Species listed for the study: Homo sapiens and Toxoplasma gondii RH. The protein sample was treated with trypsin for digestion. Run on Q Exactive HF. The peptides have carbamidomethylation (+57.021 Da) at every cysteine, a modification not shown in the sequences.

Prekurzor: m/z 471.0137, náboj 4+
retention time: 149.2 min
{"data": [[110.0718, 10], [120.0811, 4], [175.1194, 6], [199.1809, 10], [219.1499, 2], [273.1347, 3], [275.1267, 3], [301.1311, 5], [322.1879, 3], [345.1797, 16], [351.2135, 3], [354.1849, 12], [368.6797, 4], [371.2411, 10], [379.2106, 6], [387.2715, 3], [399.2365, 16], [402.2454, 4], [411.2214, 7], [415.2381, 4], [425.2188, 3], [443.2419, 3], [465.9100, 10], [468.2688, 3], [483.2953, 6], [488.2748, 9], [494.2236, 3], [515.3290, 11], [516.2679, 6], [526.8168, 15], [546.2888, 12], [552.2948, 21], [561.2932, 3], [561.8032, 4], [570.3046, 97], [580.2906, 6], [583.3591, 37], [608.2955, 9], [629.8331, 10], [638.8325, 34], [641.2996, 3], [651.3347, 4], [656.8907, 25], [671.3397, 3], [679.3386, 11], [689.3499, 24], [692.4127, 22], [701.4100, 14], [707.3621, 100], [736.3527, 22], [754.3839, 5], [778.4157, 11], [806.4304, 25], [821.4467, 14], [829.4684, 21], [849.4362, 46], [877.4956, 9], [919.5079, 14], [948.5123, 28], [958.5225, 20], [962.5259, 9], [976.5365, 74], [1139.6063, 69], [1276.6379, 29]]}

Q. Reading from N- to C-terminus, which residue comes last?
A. R, arginine.

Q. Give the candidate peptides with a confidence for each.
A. LLAGLHHYGLVHTFFR
Probability correct: 0.99

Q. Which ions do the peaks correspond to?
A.
707.3621: y5
570.3046: y4
976.5365: y8
1139.6063: y9
638.8325: y10^2
806.4304: y6
689.3499: y5-H2O
552.2948: y14^3
958.5225: y8-H2O
345.1797: y5-H2O^2
919.5079: y7
354.1849: y5^2
110.0718: immonium H
199.1809: a2
629.8331: y10-H2O^2
962.5259: b9
175.1194: y1
379.2106: int AGLH
301.1311: int HY
120.0811: immonium F
561.2932: y9-H2O^2
275.1267: int HH
273.1347: int HY-CO
322.1879: y2

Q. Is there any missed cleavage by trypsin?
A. No missed sites.